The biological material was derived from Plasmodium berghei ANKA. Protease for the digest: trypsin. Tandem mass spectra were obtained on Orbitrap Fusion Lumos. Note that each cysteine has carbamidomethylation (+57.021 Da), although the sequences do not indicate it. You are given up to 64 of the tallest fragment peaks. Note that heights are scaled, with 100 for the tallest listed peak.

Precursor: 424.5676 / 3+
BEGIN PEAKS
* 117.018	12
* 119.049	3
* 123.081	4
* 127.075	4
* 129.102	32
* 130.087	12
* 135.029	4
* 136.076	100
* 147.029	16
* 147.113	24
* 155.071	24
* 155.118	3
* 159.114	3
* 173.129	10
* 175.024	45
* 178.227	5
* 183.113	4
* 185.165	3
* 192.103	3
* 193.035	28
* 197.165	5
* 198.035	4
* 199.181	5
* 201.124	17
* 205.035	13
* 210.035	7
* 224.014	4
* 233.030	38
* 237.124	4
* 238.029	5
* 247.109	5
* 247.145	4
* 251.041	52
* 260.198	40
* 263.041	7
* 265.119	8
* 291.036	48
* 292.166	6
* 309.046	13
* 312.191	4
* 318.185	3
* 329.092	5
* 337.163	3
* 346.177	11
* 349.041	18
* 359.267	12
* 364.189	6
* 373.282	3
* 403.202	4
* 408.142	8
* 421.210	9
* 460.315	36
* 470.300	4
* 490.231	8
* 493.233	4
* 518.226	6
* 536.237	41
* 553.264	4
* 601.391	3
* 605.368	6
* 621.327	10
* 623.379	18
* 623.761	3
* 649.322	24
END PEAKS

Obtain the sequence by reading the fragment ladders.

Neutral mass 1270.681 Da (precursor m/z 424.5676, 3+).

y ladder, read from the C-terminal end, beginning with water plus a proton (19.018):
y1 147.113: +128.095 = K
y2 260.198: +113.085 = L/I
y3 359.267: +99.069 = V
y4 460.315: +101.048 = T
y5 623.379: +163.064 = Y
MH+ exceeds the last y ion by 648.31, corresponding to a stretch that the mass alone does not identify

Series: b; read from: N-terminus; start: a proton (1.007):
b2 292.166: +291.159 = tentatively K + Y, order unknown
b3 421.210: +129.044 = E
b4 536.237: +115.027 = D
b5 649.322: +113.085 = L/I

So far the sequence reads [gap 291.159]EDLYTVLK, with masses in place of the unread parts. Read L as L or I.

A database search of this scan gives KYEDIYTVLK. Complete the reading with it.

Gap 291.159 -> KY (291.158)
Peptide mass: 1270.681 Da (calculated).

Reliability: near certain
Annotated peaks:
m/z 129.102: y1-H2O
m/z 130.087: y1-NH3
m/z 136.076: immonium Y
m/z 147.113: y1
m/z 260.198: y2
m/z 292.166: b2
m/z 312.191: y5 2+
m/z 346.177: internal-YTV-H2O
m/z 359.267: y3
m/z 364.189: internal-YTV
m/z 403.202: b3-H2O
m/z 408.142: internal-YED
m/z 421.210: b3
m/z 460.315: y4
m/z 493.233: internal-DIYT
m/z 518.226: b4-H2O
m/z 536.237: b4
m/z 605.368: y5-H2O
m/z 621.327: a5
m/z 623.379: y5
m/z 649.322: b5